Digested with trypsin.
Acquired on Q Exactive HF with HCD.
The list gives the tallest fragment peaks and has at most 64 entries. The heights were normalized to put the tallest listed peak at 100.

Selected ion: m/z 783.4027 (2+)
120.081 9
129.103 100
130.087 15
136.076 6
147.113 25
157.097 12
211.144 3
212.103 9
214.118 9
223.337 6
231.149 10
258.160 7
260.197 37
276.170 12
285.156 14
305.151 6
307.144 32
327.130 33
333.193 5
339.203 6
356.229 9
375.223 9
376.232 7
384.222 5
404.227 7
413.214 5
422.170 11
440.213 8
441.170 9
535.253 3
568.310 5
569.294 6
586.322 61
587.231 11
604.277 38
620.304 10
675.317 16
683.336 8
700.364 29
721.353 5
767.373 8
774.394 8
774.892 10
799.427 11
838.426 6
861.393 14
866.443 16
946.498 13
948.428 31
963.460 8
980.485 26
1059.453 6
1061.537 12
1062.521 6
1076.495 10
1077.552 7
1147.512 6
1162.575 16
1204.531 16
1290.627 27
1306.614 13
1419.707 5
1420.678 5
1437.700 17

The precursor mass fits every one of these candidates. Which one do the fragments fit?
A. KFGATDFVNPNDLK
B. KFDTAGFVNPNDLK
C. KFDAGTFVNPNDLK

Final answer: A, KFGATDFVNPNDLK.

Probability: 99%
Peak identities: y(1)-H2O (129.103); y(5) (586.322); y(2) (260.197); PND internal (327.130); y(6) (700.364); y(12) (1290.627); b(9) (980.485); y(1) (147.113); y(13) (1437.700); b(8) (866.443); y(10) (1162.575); y(1)-NH3 (130.087); y(8) (946.498); b(12) (1306.614); b(2) (276.170); y(9) (1061.537); y(7) (799.427); prec-NH3++ (774.892); b(6) (620.304); VN internal (214.118); NPND internal (441.170); NP internal (212.103); y(3) (375.223); imm F (120.081); b(9)-NH3 (963.460); b(7) (767.373); prec-H2O++ (774.394); PNDL internal (440.213); y(6)-NH3 (683.336); b(2)-H2O (258.160); b(10) (1077.552); b(4) (404.227); a(4) (376.232); y(5)-NH3 (569.294); y(13)-NH3 (1420.678); y(5)-H2O (568.310); b(13) (1419.707); b(3) (333.193)